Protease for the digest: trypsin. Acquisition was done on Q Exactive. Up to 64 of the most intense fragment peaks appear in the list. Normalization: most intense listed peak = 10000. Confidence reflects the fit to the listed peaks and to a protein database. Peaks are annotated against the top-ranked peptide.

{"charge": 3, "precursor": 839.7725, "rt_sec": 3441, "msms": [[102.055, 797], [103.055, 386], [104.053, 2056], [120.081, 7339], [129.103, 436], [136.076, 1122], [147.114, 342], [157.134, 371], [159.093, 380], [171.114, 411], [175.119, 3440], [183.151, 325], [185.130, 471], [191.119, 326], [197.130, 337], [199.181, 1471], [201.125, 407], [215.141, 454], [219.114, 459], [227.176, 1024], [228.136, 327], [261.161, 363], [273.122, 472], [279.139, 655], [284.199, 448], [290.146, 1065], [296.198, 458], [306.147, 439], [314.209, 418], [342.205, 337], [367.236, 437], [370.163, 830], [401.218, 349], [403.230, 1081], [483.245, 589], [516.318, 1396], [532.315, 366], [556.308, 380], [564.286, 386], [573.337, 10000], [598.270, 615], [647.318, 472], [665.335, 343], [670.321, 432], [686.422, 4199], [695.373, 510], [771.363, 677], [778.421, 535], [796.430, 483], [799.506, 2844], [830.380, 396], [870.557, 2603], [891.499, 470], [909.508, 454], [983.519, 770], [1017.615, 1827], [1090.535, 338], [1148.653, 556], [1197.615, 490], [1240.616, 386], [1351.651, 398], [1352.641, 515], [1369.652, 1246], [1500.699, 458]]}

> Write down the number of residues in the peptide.
A total of 22 residues.

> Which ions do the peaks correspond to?
102.055: E immonium | 104.053: M immonium | 120.081: F immonium | 136.076: Y immonium | 157.134: AL-CO internal | 171.114: LG internal | 175.119: y1 | 185.130: AL internal | 191.119: AF-CO internal | 197.130: TL-H2O internal | 199.181: a2 | 201.125: LS internal | 215.141: TL internal | 219.114: AF internal | 227.176: b2 | 273.122: y2-NH3 | 284.199: LLG internal | 290.146: y2 | 296.198: b3-H2O | 306.147: SAF internal | 314.209: b3 | 342.205: LLD internal | 367.236: b4-H2O | 403.230: y3 | 516.318: y4 | 532.315: b5 | 556.308: y5-NH3 | 573.337: y5 | 686.422: y6 | 695.373: b6 | 778.421: b7-H2O | 796.430: b7 | 799.506: y7 | 891.499: b8-H2O | 909.508: b8 | 1017.615: y9 | 1148.653: y10 | 1240.616: b11 | 1351.651: b12-H2O | 1369.652: b12 | 1500.699: b13

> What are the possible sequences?
LLSAFYTLSDEEMFALLGLLDR (prob. 0.99)